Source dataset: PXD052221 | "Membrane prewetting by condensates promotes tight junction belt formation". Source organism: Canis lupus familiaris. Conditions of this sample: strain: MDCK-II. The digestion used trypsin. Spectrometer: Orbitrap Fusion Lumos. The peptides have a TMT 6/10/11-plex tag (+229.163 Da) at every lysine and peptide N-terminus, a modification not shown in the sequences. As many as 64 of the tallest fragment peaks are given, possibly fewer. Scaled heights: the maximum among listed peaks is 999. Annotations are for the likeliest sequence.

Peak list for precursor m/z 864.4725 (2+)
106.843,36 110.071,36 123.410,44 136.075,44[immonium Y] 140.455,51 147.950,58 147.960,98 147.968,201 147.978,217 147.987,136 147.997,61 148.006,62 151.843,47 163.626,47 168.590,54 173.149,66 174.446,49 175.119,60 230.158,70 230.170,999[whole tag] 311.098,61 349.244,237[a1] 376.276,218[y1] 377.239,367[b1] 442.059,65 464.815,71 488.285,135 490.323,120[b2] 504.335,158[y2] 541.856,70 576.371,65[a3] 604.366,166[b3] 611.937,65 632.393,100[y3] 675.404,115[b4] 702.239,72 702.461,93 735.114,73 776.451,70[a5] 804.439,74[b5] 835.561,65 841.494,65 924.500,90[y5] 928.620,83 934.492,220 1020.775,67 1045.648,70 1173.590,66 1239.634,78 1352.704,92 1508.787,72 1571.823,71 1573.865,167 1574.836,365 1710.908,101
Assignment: FLNAEEYQQK
How sure: very high
PTMs: only the fixed ones | Elemental formula: C73[13C]8H124N16[15N]2O23 | Calculated mass: 1726.9296 Da | Mass error: +0.5 ppm | Explained intensity: 43% | Bonds covered: 8 of 9 | From protein: N-terminal kinase-like protein (SCYL1, A0A8C0N3H9) | Residues: 340-349 | Protein's organism: Canis lupus | Precursor neutral mass: 1726.930 Da | Stretches of unproven order: E6-Y7